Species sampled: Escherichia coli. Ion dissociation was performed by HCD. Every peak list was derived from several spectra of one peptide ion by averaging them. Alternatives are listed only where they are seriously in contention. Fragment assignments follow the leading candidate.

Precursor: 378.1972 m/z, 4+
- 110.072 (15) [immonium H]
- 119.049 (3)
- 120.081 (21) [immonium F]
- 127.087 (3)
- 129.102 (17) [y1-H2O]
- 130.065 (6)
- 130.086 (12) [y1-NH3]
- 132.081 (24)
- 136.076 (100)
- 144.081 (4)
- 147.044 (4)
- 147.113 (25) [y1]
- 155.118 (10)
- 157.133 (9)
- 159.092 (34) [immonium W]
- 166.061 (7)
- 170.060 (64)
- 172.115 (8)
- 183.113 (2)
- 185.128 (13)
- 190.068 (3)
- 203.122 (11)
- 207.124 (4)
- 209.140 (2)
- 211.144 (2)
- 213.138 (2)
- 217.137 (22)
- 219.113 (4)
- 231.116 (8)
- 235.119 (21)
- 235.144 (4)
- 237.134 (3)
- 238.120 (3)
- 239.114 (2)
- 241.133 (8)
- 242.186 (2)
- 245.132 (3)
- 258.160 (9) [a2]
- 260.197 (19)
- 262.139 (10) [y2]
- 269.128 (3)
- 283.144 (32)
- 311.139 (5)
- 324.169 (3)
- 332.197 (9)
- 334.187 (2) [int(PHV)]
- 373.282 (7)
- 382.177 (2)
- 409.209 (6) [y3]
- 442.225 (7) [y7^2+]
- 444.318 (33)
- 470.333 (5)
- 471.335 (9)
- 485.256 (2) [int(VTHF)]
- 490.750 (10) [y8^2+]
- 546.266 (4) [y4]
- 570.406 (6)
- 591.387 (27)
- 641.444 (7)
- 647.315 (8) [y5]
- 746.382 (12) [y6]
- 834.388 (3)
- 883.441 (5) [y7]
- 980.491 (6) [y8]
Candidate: WVMIPHVTHFDK, 99%
Modifications: none
Molecular formula: C72H104N18O16S
Theoretical neutral mass: 1508.7598 Da
Share of listed intensity explained: 28%
Residues whose order the peaks leave open: W1-I4